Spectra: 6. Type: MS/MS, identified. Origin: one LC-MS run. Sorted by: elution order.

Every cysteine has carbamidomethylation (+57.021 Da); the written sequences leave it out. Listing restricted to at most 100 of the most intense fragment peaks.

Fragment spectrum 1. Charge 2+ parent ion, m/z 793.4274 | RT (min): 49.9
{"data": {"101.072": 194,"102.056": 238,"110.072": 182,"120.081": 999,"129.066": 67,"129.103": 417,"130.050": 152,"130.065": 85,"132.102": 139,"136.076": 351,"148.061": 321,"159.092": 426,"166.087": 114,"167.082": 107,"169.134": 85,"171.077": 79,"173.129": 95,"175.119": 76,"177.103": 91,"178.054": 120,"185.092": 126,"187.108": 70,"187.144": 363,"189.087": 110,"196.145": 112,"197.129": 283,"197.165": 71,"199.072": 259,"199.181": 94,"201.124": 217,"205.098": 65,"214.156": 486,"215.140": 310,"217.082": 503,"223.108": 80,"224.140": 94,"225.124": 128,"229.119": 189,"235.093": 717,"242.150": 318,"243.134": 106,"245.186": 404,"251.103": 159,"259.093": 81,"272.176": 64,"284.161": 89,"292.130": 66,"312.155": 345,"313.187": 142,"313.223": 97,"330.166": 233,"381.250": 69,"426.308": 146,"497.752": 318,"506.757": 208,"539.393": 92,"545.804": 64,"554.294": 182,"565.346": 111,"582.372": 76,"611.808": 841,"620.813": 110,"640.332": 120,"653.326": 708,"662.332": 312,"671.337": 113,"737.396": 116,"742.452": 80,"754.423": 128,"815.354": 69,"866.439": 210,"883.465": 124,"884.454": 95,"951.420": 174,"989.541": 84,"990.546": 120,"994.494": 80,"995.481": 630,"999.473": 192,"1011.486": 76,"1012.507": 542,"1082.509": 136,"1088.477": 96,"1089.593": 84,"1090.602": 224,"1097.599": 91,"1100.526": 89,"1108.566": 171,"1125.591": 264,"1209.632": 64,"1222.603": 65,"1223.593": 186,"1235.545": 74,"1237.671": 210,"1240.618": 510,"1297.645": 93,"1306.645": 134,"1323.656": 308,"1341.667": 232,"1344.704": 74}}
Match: QLAIRGDEELDTLI
Match probability: 0.99
Not ruled out: none close
Formula: C68H116N18O25
Share of listed intensity explained: 44%
Residues the ladder does not order: Q1-L2, I4-R5, G6-D7
Peak identities: 611.808: b(11)-H2O(2+), 995.481: b(9)-NH3, 1012.507: b(9), 1240.618: b(11), 214.156: a(2), 245.186: y(2), 312.155: int LDT-H2O, 242.150: b(2), 497.752: b(9)-H2O(2+), 662.332: b(12)-H2O(2+), 1323.656: b(12)-H2O, 1125.591: b(10), 102.056: E immonium, 330.166: int LDT, 1341.667: b(12), 866.439: b(8)-NH3, 506.757: b(9)(2+), 101.072: a(1), 1223.593: b(11)-NH3, 554.294: b(10)-H2O(2+), 1108.566: b(10)-NH3, 313.187: b(3), 132.102: y(1), 225.124: b(2)-NH3, 754.423: b(7), 883.465: b(8), 737.396: b(7)-NH3, 671.337: b(12)(2+), 565.346: b(5)-NH3, 620.813: b(11)(2+), 224.140: b(2)-H2O, 1097.599: a(10), 994.494: b(9)-H2O, 582.372: b(5), 1344.704: y(12), 1222.603: b(11)-H2O

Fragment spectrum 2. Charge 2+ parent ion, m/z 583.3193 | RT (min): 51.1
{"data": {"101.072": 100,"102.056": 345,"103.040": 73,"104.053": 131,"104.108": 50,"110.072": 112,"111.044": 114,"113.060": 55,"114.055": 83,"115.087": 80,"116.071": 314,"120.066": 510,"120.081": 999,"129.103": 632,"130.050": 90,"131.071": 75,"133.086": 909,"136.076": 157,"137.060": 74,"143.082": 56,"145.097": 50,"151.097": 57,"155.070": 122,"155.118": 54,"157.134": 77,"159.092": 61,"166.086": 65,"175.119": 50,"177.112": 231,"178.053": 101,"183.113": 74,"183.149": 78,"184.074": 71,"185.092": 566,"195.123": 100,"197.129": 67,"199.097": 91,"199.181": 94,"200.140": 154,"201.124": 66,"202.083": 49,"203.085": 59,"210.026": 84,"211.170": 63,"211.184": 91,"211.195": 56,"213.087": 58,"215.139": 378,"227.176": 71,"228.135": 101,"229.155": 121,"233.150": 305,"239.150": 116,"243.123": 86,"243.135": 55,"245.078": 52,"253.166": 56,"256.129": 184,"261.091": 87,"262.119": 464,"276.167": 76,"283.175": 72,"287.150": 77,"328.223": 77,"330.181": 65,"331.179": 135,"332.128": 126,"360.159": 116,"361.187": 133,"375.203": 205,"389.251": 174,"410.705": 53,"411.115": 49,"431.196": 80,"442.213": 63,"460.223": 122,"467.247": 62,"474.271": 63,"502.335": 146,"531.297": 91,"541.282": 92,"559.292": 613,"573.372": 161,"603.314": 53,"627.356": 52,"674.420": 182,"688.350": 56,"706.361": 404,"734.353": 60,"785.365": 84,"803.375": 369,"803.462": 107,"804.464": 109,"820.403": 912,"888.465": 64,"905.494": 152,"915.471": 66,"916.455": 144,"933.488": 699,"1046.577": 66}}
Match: KAMEVFNLLT
Match probability: 0.99
Not ruled out: none close
Formula: C53H88N12O15S
Share of listed intensity explained: 54%
Residues the ladder does not order: K1-A2
Peak identities: 120.081: F immonium, 820.403: b(7), 933.488: b(8), 559.292: b(5), 120.066: y(1), 262.119: int FN, 706.361: b(6), 215.139: y(2)-H2O, 803.375: b(7)-NH3, 102.056: y(1)-H2O, 233.150: y(2), 375.203: int FNL, 200.140: b(2), 905.494: a(8), 916.455: b(8)-NH3, 331.179: b(3), 361.187: int VFN, 104.053: M immonium, 332.128: int AME, 460.223: b(4), 360.159: int MEV, 228.135: int NL, 199.181: int LL-CO, 541.282: b(5)-H2O, 531.297: a(5), 261.091: int ME, 431.196: int AMEV, 328.223: y(3)-H2O, 183.113: b(2)-NH3, 227.176: int LL, 915.471: b(8)-H2O, 1046.577: b(9), 474.271: int VFNL, 442.213: b(4)-H2O, 467.247: b(8)(2+), 203.085: int AM, 688.350: b(6)-H2O, 410.705: b(7)(2+)

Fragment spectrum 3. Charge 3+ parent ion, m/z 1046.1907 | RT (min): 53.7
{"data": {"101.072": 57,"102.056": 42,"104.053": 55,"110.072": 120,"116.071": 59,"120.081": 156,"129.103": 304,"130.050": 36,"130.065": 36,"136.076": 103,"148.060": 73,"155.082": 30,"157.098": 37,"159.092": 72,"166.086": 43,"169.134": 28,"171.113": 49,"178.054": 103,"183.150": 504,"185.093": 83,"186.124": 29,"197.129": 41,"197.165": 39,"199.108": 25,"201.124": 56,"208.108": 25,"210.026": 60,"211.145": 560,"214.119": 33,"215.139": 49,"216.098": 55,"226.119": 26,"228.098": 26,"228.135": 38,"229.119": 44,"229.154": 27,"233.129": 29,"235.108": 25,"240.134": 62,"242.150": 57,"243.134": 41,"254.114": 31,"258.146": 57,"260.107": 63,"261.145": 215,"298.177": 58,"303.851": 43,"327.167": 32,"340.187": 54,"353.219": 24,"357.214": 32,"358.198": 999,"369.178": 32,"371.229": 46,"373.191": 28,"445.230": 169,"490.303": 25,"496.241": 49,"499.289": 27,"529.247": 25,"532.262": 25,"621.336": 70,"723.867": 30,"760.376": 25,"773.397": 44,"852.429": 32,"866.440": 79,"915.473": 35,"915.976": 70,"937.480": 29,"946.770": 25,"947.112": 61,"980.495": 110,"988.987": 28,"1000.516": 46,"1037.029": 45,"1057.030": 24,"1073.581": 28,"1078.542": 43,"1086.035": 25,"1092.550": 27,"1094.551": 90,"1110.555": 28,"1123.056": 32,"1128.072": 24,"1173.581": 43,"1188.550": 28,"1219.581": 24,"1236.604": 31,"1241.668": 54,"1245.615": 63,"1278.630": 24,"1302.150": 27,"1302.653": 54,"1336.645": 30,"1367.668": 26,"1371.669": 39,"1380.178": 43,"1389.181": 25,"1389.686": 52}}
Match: KELQLSESYPRDVWVELDGTSGLSSPLE picked at isotope +2
Match probability: 0.99
Not ruled out: none close
Formula: C138H216N34O49
Share of listed intensity explained: 65%
Residues the ladder does not order: K1-E2, L5-S8, P10-D12, S21-G22
Peak identities: 358.198: y(3), 211.145: int PL, 183.150: int PL-CO, 261.145: y(2), 445.230: y(4), 980.495: b(16)(2+), 136.076: Y immonium, 1094.551: b(18)(2+), 185.093: int SP, 866.440: b(14)(2+), 148.060: y(1), 159.092: W immonium, 915.976: b(15)(2+), 1245.615: b(22)(2+), 240.134: b(2)-H2O, 298.177: b(5)-NH3(2+), 101.072: Q immonium, 242.150: int LQ, 258.146: b(2), 201.124: int LS, 1302.653: b(23)(2+) M+1, 340.187: y(3)-H2O, 1389.686: b(25)(2+) M+1, 171.113: int GL, 371.229: b(3), 1037.029: b(17)(2+), 773.397: b(13)(2+), 229.119: int VE, 1173.581: b(20)(2+), 1078.542: b(9), 1380.178: b(25)-H2O(2+), 102.056: E immonium, 243.134: y(2)-H2O, 157.098: int SP-CO, 130.050: y(1)-H2O, 915.473: b(8), 1123.056: b(19)(2+), 1236.604: b(22)-H2O(2+), 723.867: b(12)(2+), 1110.555: y(20)(2+), 1302.150: b(23)(2+), 499.289: b(4), 1086.035: b(18)-NH3(2+), 532.262: y(5), 1389.181: b(25)(2+), 353.219: b(3)-H2O

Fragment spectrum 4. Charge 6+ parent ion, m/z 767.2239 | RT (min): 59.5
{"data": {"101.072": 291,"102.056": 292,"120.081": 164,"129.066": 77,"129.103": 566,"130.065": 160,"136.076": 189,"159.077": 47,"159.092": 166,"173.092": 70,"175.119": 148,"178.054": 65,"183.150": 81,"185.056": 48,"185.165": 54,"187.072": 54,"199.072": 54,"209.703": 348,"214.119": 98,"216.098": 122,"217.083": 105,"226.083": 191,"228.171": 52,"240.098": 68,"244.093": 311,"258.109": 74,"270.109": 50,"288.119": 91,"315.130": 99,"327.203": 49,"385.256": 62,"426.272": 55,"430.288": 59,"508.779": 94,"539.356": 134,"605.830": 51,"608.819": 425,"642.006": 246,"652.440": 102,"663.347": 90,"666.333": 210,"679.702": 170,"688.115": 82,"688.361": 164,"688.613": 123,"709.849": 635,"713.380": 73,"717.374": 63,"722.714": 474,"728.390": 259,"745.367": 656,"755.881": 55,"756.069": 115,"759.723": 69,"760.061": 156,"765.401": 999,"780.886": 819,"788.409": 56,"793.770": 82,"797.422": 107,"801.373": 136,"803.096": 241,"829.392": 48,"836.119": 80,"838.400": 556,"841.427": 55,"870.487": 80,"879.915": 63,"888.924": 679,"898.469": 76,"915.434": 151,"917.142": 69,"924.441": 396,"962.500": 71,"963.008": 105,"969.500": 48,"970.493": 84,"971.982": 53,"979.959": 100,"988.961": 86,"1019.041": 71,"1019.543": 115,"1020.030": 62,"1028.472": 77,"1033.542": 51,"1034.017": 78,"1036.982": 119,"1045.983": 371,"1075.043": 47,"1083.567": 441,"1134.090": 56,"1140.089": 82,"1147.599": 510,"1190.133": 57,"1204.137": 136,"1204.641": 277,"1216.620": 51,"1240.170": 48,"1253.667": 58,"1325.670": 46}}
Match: KVLENRQNIDDSRINQLEQLVNEATDAASDAETNLEEVRR picked at isotope +2
Match probability: 0.99
Not ruled out: none close
Formula: C188H315N61O73
Share of listed intensity explained: 72%
Residues the ladder does not order: K1-V2, L3-D10, S12-N15, A31-E32, T33-E37, V38-R39
Peak identities: 765.401: b(19)(3+), 780.886: y(14)(2+), 888.924: y(16)(2+), 745.367: y(13)(2+), 709.849: y(12)(2+), 838.400: y(15)(2+), 1147.599: b(19)(2+), 722.714: b(18)(3+), 1083.567: b(18)(2+), 608.819: y(10)(2+), 924.441: y(17)(2+), 1045.983: y(19)(2+), 244.093: int EN, 102.056: E immonium, 101.072: Q immonium, 1204.641: b(20)(2+) M+1, 642.006: b(16)(3+), 803.096: b(20)(3+), 666.333: y(11)(2+), 226.083: int EN-H2O, 679.702: b(17)(3+), 915.434: y(17)-H2O(2+), 175.119: y(1), 1204.137: b(20)(2+), 216.098: int TN, 1036.982: y(19)-H2O(2+), 1019.543: b(17)(2+) M+1, 963.008: b(16)(2+) M+1, 217.083: int TD, 979.959: y(18)-H2O(2+), 315.130: int NEA, 214.119: int VN, 508.779: y(8)(2+), 288.119: int ATD, 663.347: b(11)(2+), 988.961: y(18)(2+), 836.119: b(21)(3+), 898.469: b(15)(2+), 258.109: int EQ, 1019.041: b(17)(2+), 962.500: b(16)(2+), 173.092: int AT, 917.142: b(23)(3+), 240.098: int EQ-H2O, 879.915: y(16)-H2O(2+), 430.288: y(3), 1253.667: b(21)(2+), 187.072: int DA, 199.072: int TD-H2O, 228.171: b(2), 1216.620: y(10), 605.830: b(10)(2+), 270.109: int ATD-H2O, 327.203: int LVN, 829.392: y(15)-H2O(2+), 159.077: int AS, 1325.670: b(11)

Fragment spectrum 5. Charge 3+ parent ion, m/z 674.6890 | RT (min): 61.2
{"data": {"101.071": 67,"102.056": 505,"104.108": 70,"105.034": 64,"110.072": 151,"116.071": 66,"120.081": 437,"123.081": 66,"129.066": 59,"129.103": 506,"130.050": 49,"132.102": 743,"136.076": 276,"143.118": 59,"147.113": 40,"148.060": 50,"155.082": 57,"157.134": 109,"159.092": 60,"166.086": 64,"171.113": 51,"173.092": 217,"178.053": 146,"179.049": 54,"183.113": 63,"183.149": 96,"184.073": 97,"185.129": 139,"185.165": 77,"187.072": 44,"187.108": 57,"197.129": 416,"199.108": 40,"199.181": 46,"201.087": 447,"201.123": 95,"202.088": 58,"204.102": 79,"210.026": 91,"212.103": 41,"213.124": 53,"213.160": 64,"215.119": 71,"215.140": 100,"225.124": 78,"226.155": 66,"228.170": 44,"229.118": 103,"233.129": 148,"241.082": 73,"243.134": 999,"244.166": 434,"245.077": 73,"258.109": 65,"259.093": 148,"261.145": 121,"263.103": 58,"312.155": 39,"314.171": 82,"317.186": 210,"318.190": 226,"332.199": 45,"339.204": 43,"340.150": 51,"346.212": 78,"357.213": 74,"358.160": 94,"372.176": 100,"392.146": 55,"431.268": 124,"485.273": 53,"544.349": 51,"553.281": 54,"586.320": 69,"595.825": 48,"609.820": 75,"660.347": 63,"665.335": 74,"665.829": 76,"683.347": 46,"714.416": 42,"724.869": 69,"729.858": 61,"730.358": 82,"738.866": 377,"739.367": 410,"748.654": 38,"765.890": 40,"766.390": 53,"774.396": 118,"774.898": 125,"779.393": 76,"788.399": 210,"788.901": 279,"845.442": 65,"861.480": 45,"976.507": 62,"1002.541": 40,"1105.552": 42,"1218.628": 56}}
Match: KVEQTKFDELEEVLAEL picked at isotope +2
Match probability: 0.99
Not ruled out: none close
Formula: C90H146N20O32
Share of listed intensity explained: 44%
Residues the ladder does not order: K1-V2, L14-A15
Peak identities: 243.134: y(2)-H2O, 132.102: y(1), 102.056: E immonium, 120.081: F immonium, 739.367: b(12)(2+) M+1, 738.866: b(12)(2+), 788.901: b(13)(2+) M+1, 788.399: b(13)(2+), 261.145: y(2), 372.176: int ELE, 358.160: int DEL, 314.171: y(3)-H2O, 730.358: b(12)-NH3(2+), 779.393: b(13)-H2O(2+), 665.829: b(11)-NH3(2+), 609.820: b(10)(2+), 357.213: b(3), 665.335: b(11)-H2O(2+), 586.320: b(5), 101.071: Q immonium, 976.507: b(8), 729.858: b(12)-H2O(2+), 1218.628: b(10), 392.146: int FDE, 553.281: b(9)(2+), 485.273: b(4), 340.150: int DEL-H2O, 861.480: b(7), 228.170: b(2), 339.204: b(3)-H2O, 1105.552: b(9), 714.416: b(6)

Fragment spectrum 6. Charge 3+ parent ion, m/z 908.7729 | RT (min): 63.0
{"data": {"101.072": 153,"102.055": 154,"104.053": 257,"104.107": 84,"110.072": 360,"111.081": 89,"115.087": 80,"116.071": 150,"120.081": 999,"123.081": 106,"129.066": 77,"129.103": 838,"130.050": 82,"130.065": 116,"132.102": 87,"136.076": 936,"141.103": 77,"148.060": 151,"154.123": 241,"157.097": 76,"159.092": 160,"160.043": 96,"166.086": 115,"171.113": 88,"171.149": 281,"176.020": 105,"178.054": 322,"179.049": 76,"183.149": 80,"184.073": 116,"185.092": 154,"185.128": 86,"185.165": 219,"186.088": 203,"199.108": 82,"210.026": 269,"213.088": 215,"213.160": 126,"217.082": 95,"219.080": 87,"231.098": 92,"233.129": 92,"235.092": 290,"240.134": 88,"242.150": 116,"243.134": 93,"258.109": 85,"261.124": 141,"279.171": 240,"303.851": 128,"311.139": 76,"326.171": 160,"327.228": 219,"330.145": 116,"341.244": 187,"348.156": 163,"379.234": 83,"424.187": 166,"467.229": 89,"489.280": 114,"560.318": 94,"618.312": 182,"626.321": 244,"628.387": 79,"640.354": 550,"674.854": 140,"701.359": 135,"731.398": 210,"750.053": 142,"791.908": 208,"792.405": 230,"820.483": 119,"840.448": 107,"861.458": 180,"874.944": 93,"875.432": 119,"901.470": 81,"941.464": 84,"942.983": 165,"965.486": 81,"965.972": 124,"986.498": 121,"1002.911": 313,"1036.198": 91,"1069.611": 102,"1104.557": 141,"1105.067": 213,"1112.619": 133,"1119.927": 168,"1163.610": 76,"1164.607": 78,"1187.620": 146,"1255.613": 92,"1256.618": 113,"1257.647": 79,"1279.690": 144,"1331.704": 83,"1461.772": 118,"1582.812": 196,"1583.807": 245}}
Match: KEQADWLLHNIIPYYIETEMSE picked at isotope +2
Match probability: 0.90
Not ruled out: none close
Formula: C124H184N28O39S
Share of listed intensity explained: 25%
Residues the ladder does not order: K1-N10, P13-Y14, I16-M20
Peak identities: 136.076: Y immonium, 110.072: H immonium, 235.092: y(2), 104.053: M immonium, 731.398: b(12)(2+), 618.312: b(10)(2+), 861.458: b(14)(2+), 424.187: int PYY, 942.983: b(15)(2+), 159.092: W immonium, 102.055: E immonium, 185.092: b(3)-NH3(2+), 101.072: Q immonium, 148.060: y(1), 1104.557: b(9)-NH3, 674.854: b(11)(2+), 1461.772: b(12), 217.082: y(2)-H2O, 240.134: b(2)-H2O, 130.050: y(1)-H2O

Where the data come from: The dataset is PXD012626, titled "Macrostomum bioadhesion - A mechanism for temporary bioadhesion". Sample origin: Macrostomum lignano. Enzyme: Lys-N. Tandem mass spectra were obtained on Q Exactive by means of HCD fragmentation.